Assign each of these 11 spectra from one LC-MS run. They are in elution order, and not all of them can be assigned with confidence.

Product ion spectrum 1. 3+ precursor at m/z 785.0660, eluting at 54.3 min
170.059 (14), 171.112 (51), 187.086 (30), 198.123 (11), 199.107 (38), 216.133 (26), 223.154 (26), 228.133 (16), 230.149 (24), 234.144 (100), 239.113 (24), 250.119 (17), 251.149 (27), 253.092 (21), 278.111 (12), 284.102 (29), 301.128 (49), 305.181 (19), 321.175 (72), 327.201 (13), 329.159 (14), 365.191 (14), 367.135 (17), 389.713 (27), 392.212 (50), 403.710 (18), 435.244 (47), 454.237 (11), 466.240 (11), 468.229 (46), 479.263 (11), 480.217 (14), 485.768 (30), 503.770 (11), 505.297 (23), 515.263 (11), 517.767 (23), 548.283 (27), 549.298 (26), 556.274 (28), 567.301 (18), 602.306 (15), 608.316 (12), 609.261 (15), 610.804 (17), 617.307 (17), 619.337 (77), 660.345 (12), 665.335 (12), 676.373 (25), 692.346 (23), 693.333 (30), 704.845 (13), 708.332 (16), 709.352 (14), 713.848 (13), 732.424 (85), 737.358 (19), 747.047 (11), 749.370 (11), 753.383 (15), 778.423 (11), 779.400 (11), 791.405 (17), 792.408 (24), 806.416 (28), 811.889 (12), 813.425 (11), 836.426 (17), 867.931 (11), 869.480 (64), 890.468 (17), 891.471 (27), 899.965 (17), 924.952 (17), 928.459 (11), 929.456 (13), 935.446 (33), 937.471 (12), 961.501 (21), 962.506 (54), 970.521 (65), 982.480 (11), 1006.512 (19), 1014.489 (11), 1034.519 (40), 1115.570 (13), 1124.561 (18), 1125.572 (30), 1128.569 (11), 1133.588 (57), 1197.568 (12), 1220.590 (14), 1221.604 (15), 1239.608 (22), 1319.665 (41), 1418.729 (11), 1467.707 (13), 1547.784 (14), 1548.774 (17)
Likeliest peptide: PTKNDHIEVWYTHLNLASSK
ID confidence: 0.99
Lower-ranked matches: none
Matched peaks:
y2	234.144
y3	321.175
y4	392.212
y5	505.297
y6	619.337
y7	732.424
y8	869.480
y8++	435.244
y9	970.521
y9++	485.768
y10	1133.588
y10++	567.301
y11	1319.665
y11++	660.345
y12	1418.729
y13	1547.784
y19++	1128.569
b2	199.107
b3	327.201
b5	556.274
b6	693.333
b7	806.416
b7++	403.710
b8	935.446
b8++	468.229
b9	1034.519
b9++	517.767
b10	1220.590
b10++	610.804
b11++	692.346
b14++	867.931
b15++	924.952
y2-H2O	216.133
y6-NH3	602.306
y10-H2O	1115.570
y15-H2O++	890.468
b12-NH3	1467.707
a2	171.112
a6	665.335
a7	778.423
parent-NH3+++	779.400
int(HI-CO)	223.154
int(LN)	228.133
int(TK)	230.149
int(TH)	239.113
int(HI)	251.149
int(DH)	253.092
int(HLN)	365.191
int(NDH)	367.135
int(THLN)	466.240
int(HIEV)	479.263
int(NDHI)	480.217
int(YTHL)	515.263
b10 M+1	1221.604
y13 M+1	1548.774

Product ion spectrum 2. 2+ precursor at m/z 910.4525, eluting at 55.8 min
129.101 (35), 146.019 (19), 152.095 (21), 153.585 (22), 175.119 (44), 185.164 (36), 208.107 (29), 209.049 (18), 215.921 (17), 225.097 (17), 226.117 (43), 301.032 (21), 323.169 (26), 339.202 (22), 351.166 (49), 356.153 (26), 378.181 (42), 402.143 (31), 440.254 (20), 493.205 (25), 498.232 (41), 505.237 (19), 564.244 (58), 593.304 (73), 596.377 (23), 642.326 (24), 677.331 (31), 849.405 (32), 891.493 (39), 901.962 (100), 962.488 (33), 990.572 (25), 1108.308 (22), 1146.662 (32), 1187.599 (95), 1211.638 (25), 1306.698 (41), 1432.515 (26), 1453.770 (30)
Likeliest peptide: IVSGAGM[+15.9949]PQLTAIADC[+57.0215]AK isolated at M+1
ID confidence: 0.90
Lower-ranked matches: none
Matched peaks:
y3	378.181
y4	493.205
y5	564.244
y6	677.331
y8	849.405
y9	962.488
y11	1187.599
y1-H2O	129.101
b4-H2O	339.202
a2	185.164

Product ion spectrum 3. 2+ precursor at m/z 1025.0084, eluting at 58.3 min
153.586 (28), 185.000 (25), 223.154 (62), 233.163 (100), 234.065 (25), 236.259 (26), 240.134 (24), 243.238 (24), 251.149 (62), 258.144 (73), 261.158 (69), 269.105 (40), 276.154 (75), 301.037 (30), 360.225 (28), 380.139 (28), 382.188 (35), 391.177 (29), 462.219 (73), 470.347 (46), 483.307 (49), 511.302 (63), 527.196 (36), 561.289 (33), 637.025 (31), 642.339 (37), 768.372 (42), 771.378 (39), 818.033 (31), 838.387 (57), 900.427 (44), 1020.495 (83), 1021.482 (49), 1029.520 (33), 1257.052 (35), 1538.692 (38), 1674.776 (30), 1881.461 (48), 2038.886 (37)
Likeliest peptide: FILHMEEKPNFTVADEK isolated at M+1
ID confidence: 0.85
Lower-ranked matches: FILHMEEKPN[+0.9840]FTVADEK (0.15)
Matched peaks (first sequence):
y2	276.154
y3	391.177
y4	462.219
y5	561.289
y9	1020.495
y14	1674.776
b2	261.158
b4	511.302
b5	642.339
b6	771.378
b7	900.427
y2-H2O	258.144
a2	233.163
a4	483.307
int(LH-CO)	223.154
int(LH)	251.149
int(HM)	269.105
int(LHM)	382.188

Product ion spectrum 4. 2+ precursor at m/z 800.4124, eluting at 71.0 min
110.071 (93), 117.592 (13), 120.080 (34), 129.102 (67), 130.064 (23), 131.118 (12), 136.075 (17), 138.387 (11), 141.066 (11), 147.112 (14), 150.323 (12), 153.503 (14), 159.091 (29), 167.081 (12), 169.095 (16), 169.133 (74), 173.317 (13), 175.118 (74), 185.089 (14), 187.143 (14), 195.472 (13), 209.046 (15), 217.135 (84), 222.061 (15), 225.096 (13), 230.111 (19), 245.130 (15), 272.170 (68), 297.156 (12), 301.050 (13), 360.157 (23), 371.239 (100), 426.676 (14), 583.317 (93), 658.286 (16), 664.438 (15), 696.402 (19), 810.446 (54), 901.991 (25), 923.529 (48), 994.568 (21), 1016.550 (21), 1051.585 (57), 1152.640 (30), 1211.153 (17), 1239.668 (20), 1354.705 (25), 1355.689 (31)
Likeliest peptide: IMDSTGALNLPDVPR isolated at M+1
ID confidence: 0.99
Lower-ranked matches: none
Matched peaks:
y1	175.118
y2	272.170
y3	371.239
y5	583.317
y6	696.402
y7	810.446
y8	923.529
y9	994.568
y10	1051.585
y11	1152.640
y12	1239.668
y13	1354.705
b2	245.130
b3	360.157
b7-H2O	658.286
a2	217.135
int(TGA)	230.111

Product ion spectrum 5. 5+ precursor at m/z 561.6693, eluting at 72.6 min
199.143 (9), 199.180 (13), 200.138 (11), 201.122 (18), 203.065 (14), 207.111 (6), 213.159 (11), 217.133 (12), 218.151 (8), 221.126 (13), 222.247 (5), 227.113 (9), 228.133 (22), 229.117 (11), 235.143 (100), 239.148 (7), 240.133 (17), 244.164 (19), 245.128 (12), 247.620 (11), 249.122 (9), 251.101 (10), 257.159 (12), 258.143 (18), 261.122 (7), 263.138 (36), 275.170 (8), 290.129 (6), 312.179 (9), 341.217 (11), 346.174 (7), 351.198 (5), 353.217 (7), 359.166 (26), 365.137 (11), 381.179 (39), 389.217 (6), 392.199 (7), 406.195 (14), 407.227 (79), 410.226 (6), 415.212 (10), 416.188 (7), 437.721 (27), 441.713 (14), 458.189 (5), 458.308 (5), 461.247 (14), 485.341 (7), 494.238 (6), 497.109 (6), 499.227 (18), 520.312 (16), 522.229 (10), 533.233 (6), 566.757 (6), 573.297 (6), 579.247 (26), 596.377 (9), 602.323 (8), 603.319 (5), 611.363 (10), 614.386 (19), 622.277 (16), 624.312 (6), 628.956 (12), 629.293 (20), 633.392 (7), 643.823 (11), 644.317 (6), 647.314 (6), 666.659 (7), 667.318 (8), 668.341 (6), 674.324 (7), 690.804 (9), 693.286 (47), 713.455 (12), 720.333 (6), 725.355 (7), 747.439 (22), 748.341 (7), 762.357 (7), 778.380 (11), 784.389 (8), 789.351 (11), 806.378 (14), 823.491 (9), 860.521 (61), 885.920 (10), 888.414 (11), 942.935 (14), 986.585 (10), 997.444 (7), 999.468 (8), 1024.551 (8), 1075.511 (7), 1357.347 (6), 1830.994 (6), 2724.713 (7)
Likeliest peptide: SRDYGNLIDTFRPGHADYTYWQK isolated at M+1
ID confidence: 0.99
Lower-ranked matches: none
Matched peaks:
y2	275.170
y3	461.247
y4	624.312
y5	725.355
y6	888.414
y15++	942.935
y15+++	628.956
y16++	999.468
y16+++	666.659
b3	359.166
b4	522.229
b5	579.247
b5++	290.129
b6	693.286
b7	806.378
y2-H2O	257.159
y2-NH3	258.143
b2-NH3	227.113
b7-NH3	789.351
a7	778.380
y15+++ M+1	629.293

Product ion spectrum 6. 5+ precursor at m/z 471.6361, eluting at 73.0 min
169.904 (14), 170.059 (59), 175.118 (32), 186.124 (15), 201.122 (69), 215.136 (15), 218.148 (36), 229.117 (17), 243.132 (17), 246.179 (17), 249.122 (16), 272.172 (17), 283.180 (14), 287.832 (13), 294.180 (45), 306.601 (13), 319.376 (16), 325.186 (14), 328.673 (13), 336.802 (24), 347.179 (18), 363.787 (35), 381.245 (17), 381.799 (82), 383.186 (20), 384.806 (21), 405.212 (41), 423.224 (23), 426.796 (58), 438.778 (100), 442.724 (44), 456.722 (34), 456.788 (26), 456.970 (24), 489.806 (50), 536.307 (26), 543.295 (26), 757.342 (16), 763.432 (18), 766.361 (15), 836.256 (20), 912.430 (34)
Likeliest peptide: IEHHTFFLEDPSHNLLEFK isolated at M+1
ID confidence: 0.90
Lower-ranked matches: none
Matched peaks:
y2	294.180
y3	423.224
y4	536.307
y6	763.432
b2	243.132
b6++	383.186
b7	912.430
b7++	456.722
y3-H2O	405.212
a2	215.136

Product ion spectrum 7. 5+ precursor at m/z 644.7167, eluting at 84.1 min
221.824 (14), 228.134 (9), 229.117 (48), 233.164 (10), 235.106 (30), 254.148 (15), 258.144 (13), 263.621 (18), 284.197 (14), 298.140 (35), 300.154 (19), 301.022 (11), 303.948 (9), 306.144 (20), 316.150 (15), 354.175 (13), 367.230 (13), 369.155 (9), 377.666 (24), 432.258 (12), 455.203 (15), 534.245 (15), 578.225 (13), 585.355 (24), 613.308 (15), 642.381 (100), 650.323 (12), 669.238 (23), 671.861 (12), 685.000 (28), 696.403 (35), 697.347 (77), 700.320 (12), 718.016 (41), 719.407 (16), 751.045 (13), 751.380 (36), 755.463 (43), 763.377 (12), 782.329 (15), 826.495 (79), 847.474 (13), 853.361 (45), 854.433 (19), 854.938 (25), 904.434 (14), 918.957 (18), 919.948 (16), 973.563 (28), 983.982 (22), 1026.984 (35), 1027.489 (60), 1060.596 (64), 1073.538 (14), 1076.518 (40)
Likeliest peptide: GEHQGC[+57.0215]IAIVVSEEAKDYRPEMTWLAAR isolated at M+3
ID confidence: 0.90
Lower-ranked matches: none
Matched peaks:
y11++	697.347
y14++	854.433
y15++	918.957
y17++	1026.984
y17+++	685.000
y18++	1076.518
y18+++	718.016
y19+++	751.045
b6	669.238
b7	782.329
b8	853.361
int(AIV)	284.197
int(VSE-H2O)	298.140
int(VSE)	316.150
y19+++ M+1	751.380
y14++ M+1	854.938
y17++ M+1	1027.489

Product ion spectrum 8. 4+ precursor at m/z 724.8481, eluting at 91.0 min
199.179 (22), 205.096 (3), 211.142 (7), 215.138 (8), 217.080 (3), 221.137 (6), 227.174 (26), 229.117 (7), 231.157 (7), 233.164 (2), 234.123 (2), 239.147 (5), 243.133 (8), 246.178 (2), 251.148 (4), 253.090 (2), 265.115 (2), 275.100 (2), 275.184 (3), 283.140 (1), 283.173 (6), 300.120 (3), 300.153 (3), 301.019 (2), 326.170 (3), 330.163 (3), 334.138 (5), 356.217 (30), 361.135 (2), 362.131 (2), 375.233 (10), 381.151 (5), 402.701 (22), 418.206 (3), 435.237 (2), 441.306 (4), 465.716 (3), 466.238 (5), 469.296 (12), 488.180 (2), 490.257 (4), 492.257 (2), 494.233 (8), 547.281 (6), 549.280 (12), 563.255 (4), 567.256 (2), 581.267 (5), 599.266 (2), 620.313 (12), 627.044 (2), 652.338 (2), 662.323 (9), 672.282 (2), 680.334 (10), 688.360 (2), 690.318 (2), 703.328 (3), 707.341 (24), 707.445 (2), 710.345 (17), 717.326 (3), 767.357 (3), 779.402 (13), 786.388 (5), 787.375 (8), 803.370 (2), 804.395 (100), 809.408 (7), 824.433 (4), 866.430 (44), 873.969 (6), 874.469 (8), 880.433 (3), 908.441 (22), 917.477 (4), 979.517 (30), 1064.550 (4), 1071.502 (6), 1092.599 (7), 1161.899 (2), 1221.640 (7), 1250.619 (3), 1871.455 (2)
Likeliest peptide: GADHISVVEYSGSETLDAFIPSAGGPYR isolated at M+1
ID confidence: 0.99
Lower-ranked matches: none
Matched peaks:
y3	435.237
y4	492.257
y5	549.280
y6	620.313
y7	707.341
y8	804.395
y8++	402.701
y9	917.477
y10	1064.550
y12	1250.619
y27++++	710.345
b4	381.151
b5	494.233
b6	581.267
b7	680.334
b8	779.402
b9	908.441
b10	1071.502
y3-NH3	418.206
y7-NH3	690.318
y8-H2O	786.388
y8-NH3	787.375
b6-H2O	563.255
b7-H2O	662.323
a5	466.238
a7	652.338
int(IP)	211.142
int(TL)	215.138
int(SE)	217.080
int(VE)	229.117
int(HI)	251.148
int(AGGP)	283.140
int(LDA)	300.153
int(TLD)	330.163
int(DAF)	334.138
int(SGSE)	361.135

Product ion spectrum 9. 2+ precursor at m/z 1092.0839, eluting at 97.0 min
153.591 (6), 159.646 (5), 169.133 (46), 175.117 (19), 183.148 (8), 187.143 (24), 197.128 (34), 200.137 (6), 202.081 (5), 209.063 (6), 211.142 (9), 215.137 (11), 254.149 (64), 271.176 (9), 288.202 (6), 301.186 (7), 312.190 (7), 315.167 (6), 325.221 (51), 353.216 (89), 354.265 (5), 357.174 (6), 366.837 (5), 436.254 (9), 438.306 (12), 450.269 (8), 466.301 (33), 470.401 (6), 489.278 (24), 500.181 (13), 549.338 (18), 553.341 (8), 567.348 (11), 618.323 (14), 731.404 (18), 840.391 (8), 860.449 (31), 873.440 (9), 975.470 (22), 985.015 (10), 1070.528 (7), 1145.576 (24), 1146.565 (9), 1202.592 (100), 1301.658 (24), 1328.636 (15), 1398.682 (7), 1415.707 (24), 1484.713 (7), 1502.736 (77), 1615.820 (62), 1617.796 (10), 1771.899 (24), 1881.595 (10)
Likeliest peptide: TLPVGVISNVGGLDELESNLR isolated at M+1
ID confidence: 0.99
Lower-ranked matches: none
Matched peaks:
y1	175.117
y2	288.202
y4	489.278
y5	618.323
y6	731.404
y7	860.449
y8	975.470
y10	1145.576
y11	1202.592
y12	1301.658
y13	1415.707
y14	1502.736
y15	1615.820
y17	1771.899
b2	215.137
b3	312.190
b6	567.348
y2-NH3	271.176
y9-H2O	1070.528
y13-NH3	1398.682
y14-H2O	1484.713
b2-H2O	197.128
b5-H2O	450.269
b6-H2O	549.338
a2	187.143
int(LP-CO)	183.148
int(SN)	202.081
int(LP)	211.142
int(PVG)	254.149
int(ISN)	315.167
int(PVGV)	353.216
int(PVGVI)	466.301

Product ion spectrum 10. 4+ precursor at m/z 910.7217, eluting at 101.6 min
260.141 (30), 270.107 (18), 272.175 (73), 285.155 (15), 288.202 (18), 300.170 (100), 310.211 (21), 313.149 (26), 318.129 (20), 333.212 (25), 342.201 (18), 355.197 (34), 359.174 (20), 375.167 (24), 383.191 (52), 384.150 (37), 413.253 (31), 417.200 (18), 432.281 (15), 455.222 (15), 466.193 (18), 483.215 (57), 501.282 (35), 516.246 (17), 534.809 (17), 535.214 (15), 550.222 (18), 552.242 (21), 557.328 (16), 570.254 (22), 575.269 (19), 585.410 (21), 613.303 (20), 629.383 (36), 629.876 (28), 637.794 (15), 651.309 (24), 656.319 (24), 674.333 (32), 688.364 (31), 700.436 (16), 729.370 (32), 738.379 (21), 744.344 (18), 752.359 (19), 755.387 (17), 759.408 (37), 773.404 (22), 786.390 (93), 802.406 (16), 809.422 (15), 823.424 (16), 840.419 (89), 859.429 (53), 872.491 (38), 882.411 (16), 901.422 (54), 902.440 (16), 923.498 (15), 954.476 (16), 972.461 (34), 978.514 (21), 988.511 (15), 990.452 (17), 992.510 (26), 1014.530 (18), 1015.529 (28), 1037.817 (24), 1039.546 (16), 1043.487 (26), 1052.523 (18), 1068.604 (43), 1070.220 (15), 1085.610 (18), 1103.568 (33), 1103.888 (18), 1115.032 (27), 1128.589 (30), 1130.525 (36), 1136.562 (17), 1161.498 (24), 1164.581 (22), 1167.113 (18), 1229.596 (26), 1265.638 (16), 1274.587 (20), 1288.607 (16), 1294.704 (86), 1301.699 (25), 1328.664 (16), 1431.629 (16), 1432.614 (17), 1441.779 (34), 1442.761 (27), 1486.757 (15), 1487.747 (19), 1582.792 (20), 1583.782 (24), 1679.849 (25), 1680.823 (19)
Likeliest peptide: GATTGDTLADEKQPVLLEVMKFPEPVIAMAIEPK isolated at M+1
ID confidence: 0.60
Lower-ranked matches: GATTGDTLADEKQ[+0.9840]PVLLEVMKFPEPVIAMAIEPK (0.25)
Matched peaks (first sequence):
y5	557.328
y6	688.364
y7	759.408
y8	872.491
y10	1068.604
y10++	534.809
y12	1294.704
y13	1441.779
y30+++	1103.568
b13	1288.607
y3-H2O	355.197
b4-H2O	313.149
b22-NH3++	1164.581

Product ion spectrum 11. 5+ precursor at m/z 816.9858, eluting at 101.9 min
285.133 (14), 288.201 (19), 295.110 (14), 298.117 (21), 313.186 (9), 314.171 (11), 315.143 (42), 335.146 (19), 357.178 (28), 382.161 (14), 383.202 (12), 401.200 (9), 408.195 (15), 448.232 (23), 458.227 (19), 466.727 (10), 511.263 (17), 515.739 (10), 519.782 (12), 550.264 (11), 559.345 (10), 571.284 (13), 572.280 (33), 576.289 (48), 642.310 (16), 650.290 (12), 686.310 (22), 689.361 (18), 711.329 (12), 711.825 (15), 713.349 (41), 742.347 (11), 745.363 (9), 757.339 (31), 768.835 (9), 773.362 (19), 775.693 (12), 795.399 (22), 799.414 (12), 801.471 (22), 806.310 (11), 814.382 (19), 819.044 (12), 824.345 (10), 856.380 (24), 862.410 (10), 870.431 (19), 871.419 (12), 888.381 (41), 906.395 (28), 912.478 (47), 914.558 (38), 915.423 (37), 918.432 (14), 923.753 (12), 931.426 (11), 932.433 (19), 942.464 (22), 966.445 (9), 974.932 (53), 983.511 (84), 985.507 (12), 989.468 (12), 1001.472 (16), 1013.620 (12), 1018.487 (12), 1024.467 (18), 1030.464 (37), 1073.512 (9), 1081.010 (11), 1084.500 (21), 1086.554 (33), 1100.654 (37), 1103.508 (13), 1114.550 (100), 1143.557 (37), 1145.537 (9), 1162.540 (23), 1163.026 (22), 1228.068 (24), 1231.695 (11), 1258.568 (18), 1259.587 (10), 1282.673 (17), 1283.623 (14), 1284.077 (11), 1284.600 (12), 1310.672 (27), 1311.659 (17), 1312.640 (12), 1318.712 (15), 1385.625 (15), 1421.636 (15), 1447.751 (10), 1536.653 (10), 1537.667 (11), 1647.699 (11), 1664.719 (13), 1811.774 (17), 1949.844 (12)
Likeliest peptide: LLN[+0.9840]GREIDAMPVWQMYLVHFQDYDLDTTHQIC[+57.0215]R isolated at M+2
ID confidence: 0.90
Lower-ranked matches: none
Matched peaks:
y2	335.146
y3	448.232
y4	576.289
y5	713.349
y5++	357.178
y7++	458.227
y8	1030.464
y8++	515.739
y9	1143.557
y9++	572.280
y10	1258.568
y11	1421.636
y11++	711.329
y12	1536.653
y12++	768.835
y13	1664.719
y14	1811.774
y14++	906.395
y15++	974.932
y15+++	650.290
y16++	1024.467
y17++	1081.010
y18++	1162.540
y19++	1228.068
y19+++	819.044
y21+++	923.753
b8	912.478
b9	983.511
b10	1114.550
b12	1310.672
y13-NH3	1647.699
y13-NH3++	824.345
a10	1086.554
a12	1282.673
int(HF)	285.133
int(MY)	295.110
int(WQ)	315.143
int(MYL)	408.195
int(PVWQ)	511.263
y11++ M+1	711.825
y12 M+1	1537.667

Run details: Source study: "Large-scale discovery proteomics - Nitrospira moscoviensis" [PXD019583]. Material from Nitrospira moscoviensis was analysed. Conditions of this sample: run type: fraction series; strain: M-1; genome: NZ_CP011801.1; material: cells; medium: NOB mineral salts medium with nitrite; setting: membrane bioreactor, steady state; extract: soluble protein fraction, high pH reversed-phase fractionated; fraction: high pH fraction 6. Digestion protease: trypsin. These spectra were measured on Q Exactive.